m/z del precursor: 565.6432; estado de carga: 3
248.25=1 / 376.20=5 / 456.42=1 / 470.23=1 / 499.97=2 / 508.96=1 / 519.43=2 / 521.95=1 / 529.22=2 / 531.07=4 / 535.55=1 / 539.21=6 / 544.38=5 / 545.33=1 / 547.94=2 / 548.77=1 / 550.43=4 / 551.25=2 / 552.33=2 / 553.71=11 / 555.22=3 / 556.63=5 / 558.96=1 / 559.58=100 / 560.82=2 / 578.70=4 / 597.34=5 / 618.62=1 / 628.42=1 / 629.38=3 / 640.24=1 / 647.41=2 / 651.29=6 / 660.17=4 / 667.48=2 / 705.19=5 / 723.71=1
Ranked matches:
  [TMT6plex]-FSYNLGSGTYK[TMT6plex] | 90%
Modified residues: a TMT 6/10/11-plex tag on the N-terminus and a TMT 6/10/11-plex tag on K11
Explained intensity: 55%
Bond coverage: 2 of 10
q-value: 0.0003
Protein match: Protocadherin Fat 4 (Fat4, Q2PZL6)
Position in protein: 4039-4049
Organism: Mus musculus
Stretches of unproven order: F1-T9
Annotated peaks:
| m/z | ion |
|---|---|
| 376.20 | y_1+ |
| 539.21 | y_2+ |
| 559.58 | parent-H2O+++ |

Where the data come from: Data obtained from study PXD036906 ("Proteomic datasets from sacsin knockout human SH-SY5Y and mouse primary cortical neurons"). The sample was taken from Mus musculus. The protease here was trypsin. The method of fragmentation was CID. Fragment masses are of low resolution, good to about 0.5 m/z.